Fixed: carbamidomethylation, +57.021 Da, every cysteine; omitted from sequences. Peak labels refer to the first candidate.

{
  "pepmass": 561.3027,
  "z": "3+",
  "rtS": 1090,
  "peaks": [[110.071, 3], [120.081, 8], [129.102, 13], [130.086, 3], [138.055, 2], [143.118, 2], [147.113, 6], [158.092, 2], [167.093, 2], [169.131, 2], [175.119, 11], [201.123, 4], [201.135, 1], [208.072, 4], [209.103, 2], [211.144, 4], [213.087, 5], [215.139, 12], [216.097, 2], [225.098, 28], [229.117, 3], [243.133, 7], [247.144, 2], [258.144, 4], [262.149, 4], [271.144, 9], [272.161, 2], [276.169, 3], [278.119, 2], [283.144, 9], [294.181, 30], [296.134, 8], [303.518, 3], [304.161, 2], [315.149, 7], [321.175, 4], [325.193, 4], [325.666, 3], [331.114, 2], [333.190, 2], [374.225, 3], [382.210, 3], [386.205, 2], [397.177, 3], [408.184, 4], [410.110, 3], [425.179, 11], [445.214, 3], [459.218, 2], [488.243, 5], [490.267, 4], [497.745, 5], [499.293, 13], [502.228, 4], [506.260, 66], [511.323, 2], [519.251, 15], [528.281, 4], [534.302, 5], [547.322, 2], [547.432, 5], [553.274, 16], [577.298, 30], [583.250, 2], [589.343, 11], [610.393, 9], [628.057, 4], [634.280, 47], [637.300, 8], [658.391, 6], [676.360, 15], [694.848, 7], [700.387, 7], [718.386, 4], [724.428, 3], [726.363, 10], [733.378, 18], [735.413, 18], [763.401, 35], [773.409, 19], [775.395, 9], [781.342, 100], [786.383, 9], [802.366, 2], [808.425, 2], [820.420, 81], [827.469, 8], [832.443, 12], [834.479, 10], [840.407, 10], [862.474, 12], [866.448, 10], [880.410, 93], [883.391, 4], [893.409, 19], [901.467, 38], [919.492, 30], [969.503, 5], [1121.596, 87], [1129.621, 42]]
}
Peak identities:
147.11: y1
294.18: y2
506.26: y4
577.30: y5
676.36: y6
820.42: y8
1129.62: y11
225.10: b2
296.13: b3
425.18: b4
553.27: b5
325.67: b6^2
763.40: b7
382.21: b7^2
862.47: b8
919.49: b9
129.10: y1-18
130.09: y1-17
276.17: y2-18
488.24: y4-18
901.47: y9-18
278.12: b3-18
735.41: a7
834.48: a8
258.14: internal-SVA
110.07: imm H
120.08: imm F
Rank 1: SHAEKPLVGSVAPDFK
Reliability: very high, 99%
Competing matches: none close
Backbone bonds with an ion: 13 of 15
Species: Chlamydomonas reinhardtii
Measured neutral mass: 1680.886 Da
Peptide ends: one end was not made by the enzyme
Order not fixed by the main ion series: S1-H2, P13-D14

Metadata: The sample was taken from Chlamydomonas reinhardtii. Experimental condition: material: cells, membrane-enriched pellet; treatment: control (UV-B blocked); time: 16 h; medium: High Salt Medium. Proteolytic enzyme: trypsin. Acquisition instrument: Q Exactive HF.